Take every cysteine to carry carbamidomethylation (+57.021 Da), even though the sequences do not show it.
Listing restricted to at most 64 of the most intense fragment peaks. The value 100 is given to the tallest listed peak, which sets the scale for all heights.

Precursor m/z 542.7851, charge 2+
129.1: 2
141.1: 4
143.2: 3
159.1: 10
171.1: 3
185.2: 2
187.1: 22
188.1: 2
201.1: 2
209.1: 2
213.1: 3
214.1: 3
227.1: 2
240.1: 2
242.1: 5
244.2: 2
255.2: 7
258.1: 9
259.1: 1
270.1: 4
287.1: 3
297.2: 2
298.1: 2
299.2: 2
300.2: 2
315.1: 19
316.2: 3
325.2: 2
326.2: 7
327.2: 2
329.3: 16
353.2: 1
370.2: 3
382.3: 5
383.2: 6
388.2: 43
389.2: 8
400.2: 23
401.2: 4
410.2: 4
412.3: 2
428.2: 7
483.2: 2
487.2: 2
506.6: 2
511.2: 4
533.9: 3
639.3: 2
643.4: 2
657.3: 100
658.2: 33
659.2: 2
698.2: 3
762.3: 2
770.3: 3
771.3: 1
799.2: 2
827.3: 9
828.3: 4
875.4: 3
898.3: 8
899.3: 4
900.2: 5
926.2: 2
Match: GTVGPSGEPGVK (prob. 90%)
Molecular formula: C46H77N13O17
Calculated mass: 1083.5560 Da
Share of listed intensity explained: 47%
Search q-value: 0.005
Protein match: Collagen alpha-1(XXVI) chain (COL26A1, Q96A83)
Protein's organism: Homo sapiens
Measured neutral mass: 1083.556 Da
Stretches of unproven order: G1-T2, P5-E8, P9-K12
Marked peaks:
y_4	400.2
y_8	770.3
y_9	827.3
b_2	159.1
b_3	258.1
b_4	315.1
y_4-H2O	382.3
y_4-NH3	383.2
y_5-H2O	511.2
b_2-H2O	141.1
b_3-H2O	240.1
b_4-H2O	297.2
a_4	287.1
a_8	657.3
parent-H2O^2+	533.9
y_4 13C	401.2
y_8 13C	771.3
y_9 13C	828.3

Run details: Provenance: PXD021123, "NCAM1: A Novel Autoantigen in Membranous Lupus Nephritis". Biological source: Homo sapiens. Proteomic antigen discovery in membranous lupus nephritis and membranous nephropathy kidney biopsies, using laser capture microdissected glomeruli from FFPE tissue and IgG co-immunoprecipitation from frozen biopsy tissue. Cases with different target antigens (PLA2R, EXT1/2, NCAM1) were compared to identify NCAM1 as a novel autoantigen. The sample: material: frozen kidney biopsy tissue; extract: IgG co-immunoprecipitation (protein G beads). Enzyme used for proteolysis: trypsin. The peptides were measured on Orbitrap Fusion Lumos. Fragments were measured at unit resolution, so match them within 0.5 m/z.